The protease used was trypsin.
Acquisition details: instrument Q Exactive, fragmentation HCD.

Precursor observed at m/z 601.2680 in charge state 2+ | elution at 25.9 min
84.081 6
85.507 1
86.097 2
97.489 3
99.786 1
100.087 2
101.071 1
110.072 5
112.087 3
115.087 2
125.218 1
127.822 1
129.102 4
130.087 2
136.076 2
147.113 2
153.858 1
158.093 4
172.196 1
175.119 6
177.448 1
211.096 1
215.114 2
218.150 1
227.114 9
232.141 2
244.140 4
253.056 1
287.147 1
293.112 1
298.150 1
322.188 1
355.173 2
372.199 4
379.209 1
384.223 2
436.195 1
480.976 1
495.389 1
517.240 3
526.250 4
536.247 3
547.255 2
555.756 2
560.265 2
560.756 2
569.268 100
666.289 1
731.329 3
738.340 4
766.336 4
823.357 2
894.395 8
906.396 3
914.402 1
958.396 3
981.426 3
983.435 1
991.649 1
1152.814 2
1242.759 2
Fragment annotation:
* 175.119 = y1 +R
* 232.141 = y2 +G
* 436.195 = y4 +GM[+15.9949]
* 666.289 = y6 +TE
* 958.396 = y8 +YE
* 244.140 = b2 +SR
* 536.247 = b4 +YE
* 766.336 = b6 +TE
* 823.357 = b7 +G
* 158.093 = y1-NH3
* 215.114 = y2-NH3
* 372.199 = y4-CH4SO
* 731.329 = y7-CH4SO
* 894.395 = y8-CH4SO
* 227.114 = b2-NH3
* 906.396 = b8-CH4SO
* 379.209 = a3
* 738.340 = a6
* 569.268 = prec-CH4SO 2+
* 112.087 = Imm-R-NH3
* 136.076 = Imm-Y
Call: SRYETEGM[+15.9949]GR 99%
Mods: oxidation on M8
Elemental formula: C47H76N16O19S
Error: +1.8 ppm
Cleavages seen: 6 of 9
Observed mass: 1200.521 Da